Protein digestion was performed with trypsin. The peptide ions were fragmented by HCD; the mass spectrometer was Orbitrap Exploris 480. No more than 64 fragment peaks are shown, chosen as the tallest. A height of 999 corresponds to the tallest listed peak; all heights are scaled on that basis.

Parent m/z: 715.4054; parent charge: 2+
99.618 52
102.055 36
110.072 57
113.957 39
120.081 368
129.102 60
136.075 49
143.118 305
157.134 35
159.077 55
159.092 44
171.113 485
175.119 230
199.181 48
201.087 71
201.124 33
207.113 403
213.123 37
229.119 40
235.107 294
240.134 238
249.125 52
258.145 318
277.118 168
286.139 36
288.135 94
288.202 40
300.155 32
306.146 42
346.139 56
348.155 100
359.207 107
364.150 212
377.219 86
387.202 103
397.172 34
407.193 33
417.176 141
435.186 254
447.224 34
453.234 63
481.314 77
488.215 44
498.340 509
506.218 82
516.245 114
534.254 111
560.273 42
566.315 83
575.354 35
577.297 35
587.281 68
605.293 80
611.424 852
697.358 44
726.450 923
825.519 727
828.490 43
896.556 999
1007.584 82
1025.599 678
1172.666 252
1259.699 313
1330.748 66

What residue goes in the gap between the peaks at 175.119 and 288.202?
The observed gap, 113.083, agrees with the residue mass of leucine or isoleucine (L/I), 113.084.

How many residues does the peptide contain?
Peptide length = 13 residues.

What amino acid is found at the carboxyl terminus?
Residue: arginine (R).

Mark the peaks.
175.12 [y1]; 288.20 [y2]; 498.34 [y4]; 611.42 [y5]; 726.45 [y6]; 825.52 [y7]; 896.56 [y8]; 1025.60 [y9]; 1172.67 [y10]; 1259.70 [y11]; 171.11 [b2]; 258.15 [b3]; 534.25 [b5]; 605.29 [b6]; 481.31 [y4-NH3]; 1007.58 [y9-H2O]; 240.13 [b3-H2O]; 387.20 [b4-H2O]; 516.25 [b5-H2O]; 587.28 [b6-H2O]; 143.12 [a2]; 577.30 [a6]; 159.08 [internal AS]; 201.09 [internal EA]; 201.12 [internal DL-CO]; 207.11 [internal SF-CO]; 229.12 [internal DL]; 235.11 [internal SF]; 249.13 [internal FE-CO]; 277.12 [internal FE]; 286.14 [internal AVD]; 288.14 [internal ASF-H2O]; 300.16 [internal EAV]; 306.15 [internal ASF]; 346.14 [internal SFE-H2O]; 348.16 [internal FEA]; 364.15 [internal SFE]; 435.19 [internal ASFE]; 447.22 [internal FEAV]; 102.06 [immonium E]; 120.08 [immonium F]

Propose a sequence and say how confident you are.
VASFEAVDLPLIR
Assignment confidence: 99%